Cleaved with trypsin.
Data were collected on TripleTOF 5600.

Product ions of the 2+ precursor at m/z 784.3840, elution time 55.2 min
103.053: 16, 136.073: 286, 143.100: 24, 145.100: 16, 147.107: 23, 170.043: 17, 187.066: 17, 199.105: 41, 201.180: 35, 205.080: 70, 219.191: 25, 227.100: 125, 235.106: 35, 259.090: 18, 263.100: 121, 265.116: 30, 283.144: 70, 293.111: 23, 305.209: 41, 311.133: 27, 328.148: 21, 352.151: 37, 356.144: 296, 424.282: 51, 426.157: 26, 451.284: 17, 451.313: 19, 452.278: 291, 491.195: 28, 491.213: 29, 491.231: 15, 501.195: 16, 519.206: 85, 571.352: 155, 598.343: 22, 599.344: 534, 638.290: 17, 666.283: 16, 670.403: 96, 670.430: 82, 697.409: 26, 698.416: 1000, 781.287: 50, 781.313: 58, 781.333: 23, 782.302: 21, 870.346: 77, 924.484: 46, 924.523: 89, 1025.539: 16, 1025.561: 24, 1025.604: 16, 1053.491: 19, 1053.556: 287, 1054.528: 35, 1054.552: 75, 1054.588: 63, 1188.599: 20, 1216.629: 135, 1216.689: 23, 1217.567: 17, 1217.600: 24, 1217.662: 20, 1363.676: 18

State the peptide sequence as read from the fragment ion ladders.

A neutral mass of 1566.753 Da follows from the precursor at m/z 784.3840 with charge 2+.

y series, read from the C-terminus, starting from water plus a proton (19.018):
y ion 205.080: +186.062 = a gap that fits W, or A + D, or E + G (order open)
y ion 352.151: +147.071 = F
y ion 870.346: +518.195 = unidentified residues
From the final y ion to the whole peptide (MH+): 697.41 = unidentified residues

b series, N-terminal end first, starting from the mass of a proton (1.007):
b1 452.278: +451.271 = F with the terminal +304.21
b2 599.344: +147.066 = F
b3 698.416: +99.072 = V
b5 924.523: +226.107 = a gap that fits E + P (order open)
b6 1053.556: +129.033 = E
b7 1216.629: +163.073 = Y
Remainder from the last b ion to MH+ minus water: 333.12 = a gap that fits M(+15.99) + W (order open)

These singly charged ions give only part of the sequence: (+304.21)-FFV{226.107}EYF{186.062}.

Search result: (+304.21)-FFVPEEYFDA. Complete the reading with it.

- PE: calculated 226.095, observed 226.107
- DA: calculated 186.064, observed 186.062
Calculated mass 1566.755 Da; observed 1566.753 Da.

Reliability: near certain
Peaks accounted for: 136.07 (imm Y), 199.11 (PE-28 internal), 205.08 (y(2)), 227.10 (PE internal), 235.11 (FD-28 internal), 259.09 (EE internal), 263.10 (FD internal), 265.12 (EY-28 internal), 293.11 (EY internal), 305.21 (intact tag), 352.15 (y(3)), 356.14 (PEE internal), 424.28 (a(1)), 452.28 (b(1)), 519.21 (PEEY internal), 571.35 (a(2)), 599.34 (b(2)), 670.43 (a(3)), 698.42 (b(3)), 870.35 (y(7)), 924.52 (b(5)), 1025.56 (a(6)), 1053.56 (b(6)), 1054.55 (b(6) iso1), 1216.63 (b(7)), 1363.68 (b(8))